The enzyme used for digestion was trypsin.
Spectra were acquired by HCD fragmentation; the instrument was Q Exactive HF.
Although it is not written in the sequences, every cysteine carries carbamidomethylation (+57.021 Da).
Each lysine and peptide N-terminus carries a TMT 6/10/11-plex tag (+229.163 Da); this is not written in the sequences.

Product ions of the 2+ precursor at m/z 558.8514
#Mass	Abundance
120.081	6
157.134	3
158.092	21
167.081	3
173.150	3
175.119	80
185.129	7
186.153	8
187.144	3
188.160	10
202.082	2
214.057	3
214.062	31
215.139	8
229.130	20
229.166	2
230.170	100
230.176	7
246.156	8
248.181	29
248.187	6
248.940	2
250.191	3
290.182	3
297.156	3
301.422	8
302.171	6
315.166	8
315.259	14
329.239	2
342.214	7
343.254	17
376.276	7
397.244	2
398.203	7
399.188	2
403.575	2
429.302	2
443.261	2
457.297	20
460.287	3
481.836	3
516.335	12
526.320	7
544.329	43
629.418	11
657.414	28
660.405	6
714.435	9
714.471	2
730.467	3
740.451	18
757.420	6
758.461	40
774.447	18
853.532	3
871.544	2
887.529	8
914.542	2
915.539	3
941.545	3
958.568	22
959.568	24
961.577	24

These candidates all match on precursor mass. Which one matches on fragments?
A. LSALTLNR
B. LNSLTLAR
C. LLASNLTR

B
In terms of matched b and y ions, the counts are 3 for A, 11 for B and 3 for C.

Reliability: 99%
What each peak is: whole tag = 230.17, y(1) = 175.12, b(3) = 544.33, b(5) = 758.46, b(4) = 657.41, y(1)-17 = 158.09, b(2) = 457.30, y(2)-17 = 229.13, b(5)-18 = 740.45, y(7) = 774.45, b(1) = 343.25, a(1) = 315.26, a(3) = 516.34, a(4) = 629.42, internal NSL = 315.17, internal LT = 215.14, y(2) = 246.16, y(3)-17 = 342.21, b(3)-18 = 526.32, internal LA = 185.13, y(6) = 660.41, internal SLT = 302.17, y(7)-17 = 757.42, internal LA-28 = 157.13, internal LT-28 = 187.14, b(6)-18 = 853.53, y(4) = 460.29, a(5) = 730.47, internal NSL-18 = 297.16, a(2) = 429.30, b(6) = 871.54, internal NS = 202.08, y(4)-17 = 443.26